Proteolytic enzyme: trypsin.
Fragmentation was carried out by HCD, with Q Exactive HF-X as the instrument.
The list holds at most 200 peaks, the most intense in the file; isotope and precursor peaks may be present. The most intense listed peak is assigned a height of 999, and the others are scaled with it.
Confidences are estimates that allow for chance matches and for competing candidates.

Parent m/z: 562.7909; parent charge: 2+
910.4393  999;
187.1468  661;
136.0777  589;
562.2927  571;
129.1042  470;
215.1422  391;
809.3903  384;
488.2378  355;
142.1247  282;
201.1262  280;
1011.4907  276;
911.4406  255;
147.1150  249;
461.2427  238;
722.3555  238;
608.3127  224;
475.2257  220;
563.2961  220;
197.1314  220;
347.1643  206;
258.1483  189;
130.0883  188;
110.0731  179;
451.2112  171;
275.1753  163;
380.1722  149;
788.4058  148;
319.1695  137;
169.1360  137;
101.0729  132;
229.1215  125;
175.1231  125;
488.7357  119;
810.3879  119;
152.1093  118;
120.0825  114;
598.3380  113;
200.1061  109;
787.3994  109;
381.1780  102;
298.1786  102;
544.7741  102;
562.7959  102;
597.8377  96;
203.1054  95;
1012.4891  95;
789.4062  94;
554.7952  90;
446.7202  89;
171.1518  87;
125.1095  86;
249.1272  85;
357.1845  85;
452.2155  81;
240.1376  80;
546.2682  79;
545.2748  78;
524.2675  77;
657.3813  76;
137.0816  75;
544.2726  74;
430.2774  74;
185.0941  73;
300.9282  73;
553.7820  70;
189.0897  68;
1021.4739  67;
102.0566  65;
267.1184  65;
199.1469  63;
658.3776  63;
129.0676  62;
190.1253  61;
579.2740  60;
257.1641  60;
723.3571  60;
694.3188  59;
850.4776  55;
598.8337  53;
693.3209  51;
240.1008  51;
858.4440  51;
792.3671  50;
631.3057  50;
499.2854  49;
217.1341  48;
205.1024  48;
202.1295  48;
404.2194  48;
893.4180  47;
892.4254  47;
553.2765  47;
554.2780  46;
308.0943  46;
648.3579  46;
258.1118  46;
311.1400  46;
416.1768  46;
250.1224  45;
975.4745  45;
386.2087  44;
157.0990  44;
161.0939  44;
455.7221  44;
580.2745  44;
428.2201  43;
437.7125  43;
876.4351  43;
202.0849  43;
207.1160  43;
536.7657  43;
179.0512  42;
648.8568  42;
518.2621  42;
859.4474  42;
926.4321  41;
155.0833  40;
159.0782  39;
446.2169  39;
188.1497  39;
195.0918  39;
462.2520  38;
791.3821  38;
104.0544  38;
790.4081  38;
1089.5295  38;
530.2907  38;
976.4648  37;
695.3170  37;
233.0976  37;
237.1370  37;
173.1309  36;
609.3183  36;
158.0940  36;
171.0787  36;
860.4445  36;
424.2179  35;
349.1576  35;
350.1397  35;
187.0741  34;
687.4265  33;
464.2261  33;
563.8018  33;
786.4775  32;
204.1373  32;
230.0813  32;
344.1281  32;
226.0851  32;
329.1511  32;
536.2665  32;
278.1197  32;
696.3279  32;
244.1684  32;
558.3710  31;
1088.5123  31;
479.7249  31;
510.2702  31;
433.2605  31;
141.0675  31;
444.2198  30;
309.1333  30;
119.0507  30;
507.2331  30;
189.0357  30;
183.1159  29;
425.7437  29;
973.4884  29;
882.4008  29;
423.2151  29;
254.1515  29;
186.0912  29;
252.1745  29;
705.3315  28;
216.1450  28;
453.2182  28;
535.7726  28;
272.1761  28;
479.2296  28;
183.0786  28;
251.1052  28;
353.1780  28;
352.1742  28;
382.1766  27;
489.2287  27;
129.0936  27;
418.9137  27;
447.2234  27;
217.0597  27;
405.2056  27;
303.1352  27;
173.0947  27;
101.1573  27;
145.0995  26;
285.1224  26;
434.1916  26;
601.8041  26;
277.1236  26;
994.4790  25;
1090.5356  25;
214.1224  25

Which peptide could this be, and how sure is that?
{"LTTSNFGEQK": "99%"}

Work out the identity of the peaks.
147.1150  y1+
275.1753  y2+
404.2194  y3+
461.2427  y4+
608.3127  y5+
722.3555  y6+
809.3903  y7+
910.4393  y8+
455.7221  y8++
1011.4907  y9+
215.1422  b2+
129.1042  y1-H2O+
130.0883  y1-NH3+
257.1641  y2-H2O+
258.1483  y2-NH3+
386.2087  y3-H2O+
444.2198  y4-NH3+
705.3315  y6-NH3+
791.3821  y7-H2O+
792.3671  y7-NH3+
892.4254  y8-H2O+
893.4180  y8-NH3+
446.7202  y8-H2O++
197.1314  b2-H2O+
298.1786  b3-H2O+
187.1468  a2+
553.7820  precursor-H2O++
285.1224  internal TSN-H2O
303.1352  internal TSN
349.1576  internal SNF
101.0729  imm. Q
102.0566  imm. E
120.0825  imm. F
188.1497  a2+ 13C
216.1450  b2+ 13C
447.2234  y8-H2O++ 13C
609.3183  y5+ 13C
723.3571  y6+ 13C
810.3879  y7+ 13C
911.4406  y8+ 13C
1012.4891  y9+ 13C

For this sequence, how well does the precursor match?
Using the theoretical m/z of 562.7828, one obtains an error of +14.5 ppm.

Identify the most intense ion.
mz=910.4393; ion=y8+; description=the last 8 residues (TSNFGEQK), charge 1+

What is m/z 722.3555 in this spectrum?
The signal at m/z 722.3555 is annotated y6+: the last 6 residues (NFGEQK), charge 1+.